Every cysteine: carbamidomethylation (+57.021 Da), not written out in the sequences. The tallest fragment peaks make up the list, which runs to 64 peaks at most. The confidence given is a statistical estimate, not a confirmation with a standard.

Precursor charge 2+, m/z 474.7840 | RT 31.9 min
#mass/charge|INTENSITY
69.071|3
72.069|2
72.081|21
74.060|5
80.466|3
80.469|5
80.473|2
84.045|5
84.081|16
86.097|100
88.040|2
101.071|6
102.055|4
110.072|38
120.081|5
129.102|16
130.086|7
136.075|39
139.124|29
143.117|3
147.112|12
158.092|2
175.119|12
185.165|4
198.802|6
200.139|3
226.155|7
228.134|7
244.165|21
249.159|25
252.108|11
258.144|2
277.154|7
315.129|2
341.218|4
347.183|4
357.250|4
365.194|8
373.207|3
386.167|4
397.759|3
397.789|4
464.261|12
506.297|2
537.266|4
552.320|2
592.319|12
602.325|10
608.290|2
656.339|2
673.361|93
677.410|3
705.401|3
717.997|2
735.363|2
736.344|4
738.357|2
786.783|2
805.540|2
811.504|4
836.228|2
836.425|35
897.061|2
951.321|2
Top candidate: HNIVQLPK
Assignment confidence: almost certain, 99%
Lower-ranked matches: none
Formula: C43H73N13O11 | Mass error: -1.9 ppm | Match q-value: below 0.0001
Peak assignments:
* 72.081 = imm. V
* 84.045 = imm. Q-NH3
* 84.081 = imm. K-NH3
* 86.097 = imm. L/I
* 101.071 = imm. Q
* 110.072 = imm. H
* 129.102 = y1-H2O
* 130.086 = y1-NH3
* 147.112 = y1
* 226.155 = y2-H2O
* 244.165 = y2
* 252.108 = b2
* 341.218 = int(IVQ)
* 347.183 = b3-H2O
* 357.250 = y3
* 365.194 = b3
* 464.261 = b4
* 592.319 = b5
* 677.410 = a6
* 705.401 = b6
* 811.504 = y7

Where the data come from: Source organism: Schistosoma mansoni. The sample: material: esophageal fragment of adult worm; time: adult, 45 days after mouse infection. Proteins were proteolysed with trypsin. Measurements were performed with Q Exactive HF as the instrument.